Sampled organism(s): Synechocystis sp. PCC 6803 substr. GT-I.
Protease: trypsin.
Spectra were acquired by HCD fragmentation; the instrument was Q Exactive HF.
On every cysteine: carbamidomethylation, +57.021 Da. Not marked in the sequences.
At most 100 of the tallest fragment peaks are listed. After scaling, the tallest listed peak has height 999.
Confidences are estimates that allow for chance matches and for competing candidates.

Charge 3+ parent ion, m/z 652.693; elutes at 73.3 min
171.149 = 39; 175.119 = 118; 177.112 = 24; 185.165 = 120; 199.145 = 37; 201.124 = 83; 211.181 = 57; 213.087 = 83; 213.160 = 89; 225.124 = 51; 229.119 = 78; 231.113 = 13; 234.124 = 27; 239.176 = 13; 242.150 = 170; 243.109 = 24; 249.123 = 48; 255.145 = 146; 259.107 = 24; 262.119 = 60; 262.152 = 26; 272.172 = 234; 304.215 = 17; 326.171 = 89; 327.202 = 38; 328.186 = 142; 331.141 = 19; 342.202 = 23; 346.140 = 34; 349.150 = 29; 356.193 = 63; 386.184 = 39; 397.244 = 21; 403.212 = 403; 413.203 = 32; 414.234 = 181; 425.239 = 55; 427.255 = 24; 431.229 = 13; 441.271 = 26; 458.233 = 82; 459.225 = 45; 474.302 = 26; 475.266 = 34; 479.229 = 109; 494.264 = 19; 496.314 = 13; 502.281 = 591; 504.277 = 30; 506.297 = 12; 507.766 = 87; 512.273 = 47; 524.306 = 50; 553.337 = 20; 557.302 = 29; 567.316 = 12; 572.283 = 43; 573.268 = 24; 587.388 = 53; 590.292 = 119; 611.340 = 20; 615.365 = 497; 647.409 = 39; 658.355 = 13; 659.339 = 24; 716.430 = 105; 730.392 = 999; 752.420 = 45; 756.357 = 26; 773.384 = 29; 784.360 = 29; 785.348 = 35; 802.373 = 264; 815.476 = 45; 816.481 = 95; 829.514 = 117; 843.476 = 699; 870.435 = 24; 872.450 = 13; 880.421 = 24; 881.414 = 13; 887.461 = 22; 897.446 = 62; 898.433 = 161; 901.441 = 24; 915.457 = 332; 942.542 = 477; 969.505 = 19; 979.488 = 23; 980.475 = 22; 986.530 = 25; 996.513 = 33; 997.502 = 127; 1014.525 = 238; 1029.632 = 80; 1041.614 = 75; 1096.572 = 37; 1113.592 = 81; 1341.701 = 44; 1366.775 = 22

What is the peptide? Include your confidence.
LQNFSPDLVVLDIVMPR
Posterior probability: 99%
Not ruled out: none in contention

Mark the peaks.
730.39 (y6); 843.48 (y7); 502.28 (y4); 615.37 (y5); 942.54 (y8); 403.21 (y3); 915.46 (b8); 802.37 (b7); 1014.53 (b9); 272.17 (y2); 242.15 (b2); 898.43 (b8-NH3); 255.15 (y2-NH3); 328.19 (internal DLV); 997.50 (b9-NH3); 185.17 (internal LV-CO); 590.29 (b5); 175.12 (y1); 213.16 (internal LV); 326.17 (internal PDL); 201.12 (internal DL-CO); 213.09 (internal PD); 1113.59 (b10); 229.12 (internal DL); 1041.61 (y9); 356.19 (b3); 897.45 (b8-H2O); 262.12 (internal NF); 425.24 (internal PDLV); 225.12 (b2-NH3); 524.31 (internal PDLVV); 459.23 (internal DIVM); 1341.70 (b12); 572.28 (b5-H2O); 171.15 (internal VV-CO); 386.18 (y3-NH3); 199.15 (internal VV); 1096.57 (b10-NH3); 785.35 (b7-NH3); 996.51 (b9-H2O); 413.20 (internal SPDL); 349.15 (internal NFS); 784.36 (b7-H2O); 234.12 (internal NF-CO); 441.27 (internal VLDI); 986.53 (a9); 573.27 (b5-NH3); 427.26 (internal DLVV); 243.11 (internal QN); 342.20 (internal LDI); 1366.78 (y12); 887.46 (a8); 331.14 (internal NFS-H2O)